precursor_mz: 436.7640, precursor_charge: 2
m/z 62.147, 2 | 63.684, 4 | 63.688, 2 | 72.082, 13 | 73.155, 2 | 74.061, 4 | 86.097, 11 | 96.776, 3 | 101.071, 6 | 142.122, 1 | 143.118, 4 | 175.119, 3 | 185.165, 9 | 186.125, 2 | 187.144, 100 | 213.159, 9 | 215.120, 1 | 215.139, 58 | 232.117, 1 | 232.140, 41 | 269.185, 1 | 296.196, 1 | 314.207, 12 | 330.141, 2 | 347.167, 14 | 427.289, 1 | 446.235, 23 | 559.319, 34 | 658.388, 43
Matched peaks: y(4) (559.32) | y(3) (446.24) | y(2) (347.17) | V immonium (72.08) | b(3) (314.21) | L/I immonium (86.10) | b(2) (213.16) | a(2) (185.17) | T immonium (74.06) | y(1) (175.12) | y(2)-NH3 (330.14) | b(3)-H2O (296.20) | b(4) (427.29)
Assignment: VITIVD[+57.0215]R, 65%

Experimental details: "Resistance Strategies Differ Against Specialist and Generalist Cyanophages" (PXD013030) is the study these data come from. Sample conditions: organism: Synechococcus; treatment: cyanophage infection. The peptides come from proteins digested with trypsin. Acquisition details: instrument Q Exactive, fragmentation HCD.